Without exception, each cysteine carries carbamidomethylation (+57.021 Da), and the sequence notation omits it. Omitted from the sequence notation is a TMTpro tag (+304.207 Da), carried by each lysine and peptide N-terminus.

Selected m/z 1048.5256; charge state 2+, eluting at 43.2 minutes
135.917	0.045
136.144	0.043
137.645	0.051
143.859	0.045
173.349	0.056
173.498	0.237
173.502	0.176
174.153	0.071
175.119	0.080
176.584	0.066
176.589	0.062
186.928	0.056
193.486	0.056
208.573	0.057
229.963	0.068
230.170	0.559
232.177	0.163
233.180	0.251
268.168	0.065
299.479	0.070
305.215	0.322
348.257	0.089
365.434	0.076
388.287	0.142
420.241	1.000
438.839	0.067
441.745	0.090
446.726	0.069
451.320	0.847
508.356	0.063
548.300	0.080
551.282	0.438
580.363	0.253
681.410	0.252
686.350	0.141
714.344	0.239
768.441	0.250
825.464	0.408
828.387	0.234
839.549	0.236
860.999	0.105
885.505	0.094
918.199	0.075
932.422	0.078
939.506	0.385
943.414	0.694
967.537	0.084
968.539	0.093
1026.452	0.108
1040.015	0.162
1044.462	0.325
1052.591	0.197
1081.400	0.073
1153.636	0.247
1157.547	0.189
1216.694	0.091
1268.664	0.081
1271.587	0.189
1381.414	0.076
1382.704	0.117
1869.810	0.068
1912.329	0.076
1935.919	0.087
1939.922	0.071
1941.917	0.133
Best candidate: DMYNDTLNGSTEK
Estimated probability: 0.99
Modified residues: only the fixed ones | Neutral mass: 2095.037 Da | Residues the ladder does not order: none
Assignments: 420.241 -> b1; 451.320 -> y1; 943.414 -> b5; 551.282 -> b2; 825.464 -> y5; 939.506 -> y6; 1044.462 -> b6; 305.215 -> intact tag; 580.363 -> y2; 681.410 -> y3; 768.441 -> y4; 1153.636 -> y8; 714.344 -> b3; 828.387 -> b4; 1052.591 -> y7; 1271.587 -> b8; 1157.547 -> b7; 1040.015 -> precursor-NH3 2+; 686.350 -> a3; 1382.704 -> y10; 1026.452 -> b6-H2O; 1268.664 -> y9

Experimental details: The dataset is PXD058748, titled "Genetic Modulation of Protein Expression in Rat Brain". Sampled organism(s): Rattus norvegicus. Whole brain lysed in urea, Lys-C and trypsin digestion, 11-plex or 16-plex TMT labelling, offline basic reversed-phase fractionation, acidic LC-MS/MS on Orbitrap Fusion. The peptides come from proteins digested with trypsin. Setup: Orbitrap Fusion, HCD.